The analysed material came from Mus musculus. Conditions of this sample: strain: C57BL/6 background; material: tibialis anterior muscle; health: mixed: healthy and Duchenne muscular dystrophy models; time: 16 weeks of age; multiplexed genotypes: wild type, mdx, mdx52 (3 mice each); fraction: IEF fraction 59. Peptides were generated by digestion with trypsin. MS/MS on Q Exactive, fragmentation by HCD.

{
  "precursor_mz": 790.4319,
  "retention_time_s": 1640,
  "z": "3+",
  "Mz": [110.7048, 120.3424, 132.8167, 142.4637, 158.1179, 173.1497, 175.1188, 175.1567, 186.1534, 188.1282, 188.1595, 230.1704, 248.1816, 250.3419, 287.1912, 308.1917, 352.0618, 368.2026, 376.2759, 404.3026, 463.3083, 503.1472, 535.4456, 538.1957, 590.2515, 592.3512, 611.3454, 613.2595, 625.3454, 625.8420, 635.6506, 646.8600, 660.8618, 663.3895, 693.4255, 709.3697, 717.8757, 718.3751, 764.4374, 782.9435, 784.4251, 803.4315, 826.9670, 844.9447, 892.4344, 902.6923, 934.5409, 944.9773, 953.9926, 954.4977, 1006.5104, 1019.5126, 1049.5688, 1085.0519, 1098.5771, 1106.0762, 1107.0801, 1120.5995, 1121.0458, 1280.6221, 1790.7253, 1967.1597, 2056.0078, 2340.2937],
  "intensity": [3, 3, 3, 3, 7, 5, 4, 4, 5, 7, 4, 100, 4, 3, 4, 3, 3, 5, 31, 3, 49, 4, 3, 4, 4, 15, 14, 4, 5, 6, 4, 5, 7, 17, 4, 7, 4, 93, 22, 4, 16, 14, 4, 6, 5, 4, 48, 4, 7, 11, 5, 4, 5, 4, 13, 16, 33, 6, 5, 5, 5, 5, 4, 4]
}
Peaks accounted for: y1 = 376.2759; y2 = 463.3083; y3 = 592.3512; y4 = 663.3895; y5 = 764.4374; y7 = 934.5409; y8 = 1049.5688; y9 = 1120.5995; b1 = 287.1912; b9 2+ = 625.3454; b10 2+ = 660.8618; b11 2+ = 718.3751; b13 2+ = 803.4315; b16 2+ = 953.9926; y15-NH3 2+ = 954.4977; b11-H2O 2+ = 709.3697; b14-H2O 2+ = 844.9447; parent-H2O 3+ = 784.4251; cleaved tag = 230.1704; b9 2+ 13C = 625.8420
Match: (tmt)-GTGGSESSK(tmt)AN(deam)GLTAESK(tmt) [very strong]
Modified residues: a TMT 6/10/11-plex tag on the N-terminus, a TMT 6/10/11-plex tag on K9, deamidation on N11 and a TMT 6/10/11-plex tag on K18
Calculated mass: 2368.2690 Da
Error: +2.0 ppm
Explained intensity: 66%
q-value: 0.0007
Stretches of unproven order: T2-K9, G12-L13